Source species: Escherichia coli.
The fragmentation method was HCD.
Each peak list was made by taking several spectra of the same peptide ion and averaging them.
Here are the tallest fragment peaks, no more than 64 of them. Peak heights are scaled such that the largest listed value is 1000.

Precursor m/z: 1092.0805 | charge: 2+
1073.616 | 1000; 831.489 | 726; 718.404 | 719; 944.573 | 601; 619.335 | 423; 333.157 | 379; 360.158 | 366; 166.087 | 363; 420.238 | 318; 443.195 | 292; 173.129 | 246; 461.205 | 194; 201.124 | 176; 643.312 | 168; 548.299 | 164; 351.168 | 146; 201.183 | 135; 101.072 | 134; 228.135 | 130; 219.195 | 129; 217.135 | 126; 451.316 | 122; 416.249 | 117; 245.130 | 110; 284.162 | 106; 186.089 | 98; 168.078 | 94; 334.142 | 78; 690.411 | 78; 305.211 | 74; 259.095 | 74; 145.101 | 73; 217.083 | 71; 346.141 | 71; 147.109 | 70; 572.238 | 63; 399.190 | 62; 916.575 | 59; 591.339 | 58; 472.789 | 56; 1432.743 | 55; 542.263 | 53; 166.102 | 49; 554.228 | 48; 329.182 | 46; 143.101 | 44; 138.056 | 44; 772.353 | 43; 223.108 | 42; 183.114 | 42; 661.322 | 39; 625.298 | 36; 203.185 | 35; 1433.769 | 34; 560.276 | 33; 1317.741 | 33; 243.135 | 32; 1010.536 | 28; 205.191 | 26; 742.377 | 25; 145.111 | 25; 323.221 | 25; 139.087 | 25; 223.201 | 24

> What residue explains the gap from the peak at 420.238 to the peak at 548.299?
It works out to 128.061, which fits glutamine (Q) (residue mass 128.059).

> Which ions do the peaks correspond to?
b7: 1073.616
b5: 831.489
b4: 718.404
b6: 944.573
b3: 619.335
y3-H2O: 333.157
int. PFD: 360.158
y1: 166.087
b1: 420.238
int. TV-CO: 173.129
int. PFDT: 461.205
int. TV: 201.124
b2: 548.299
y3: 351.168
immonium Q: 101.072
int. VQ: 228.135
int. PF-CO: 217.135
int. PF: 245.130
int. QG: 186.089
y3-NH3: 334.142
a4: 690.411
cleaved tag: 305.211
int. DT: 217.083
a6: 916.575
a3: 591.339
int. TVQ: 329.182
y2: 223.108
int. TV-H2O: 183.114
int. PFDTVT: 661.322
int. PFDTV: 560.276
b9: 1317.741
int. IE: 243.135

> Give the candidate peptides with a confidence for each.
[+304.2054]-DQAVLIEPFDTVTVQGF (0.99)

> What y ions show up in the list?
y1, y2 and y3.

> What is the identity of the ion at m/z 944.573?
m/z 944.573 is assigned as b6, that is, the first 6 residues (DQAVLI), charge 1+.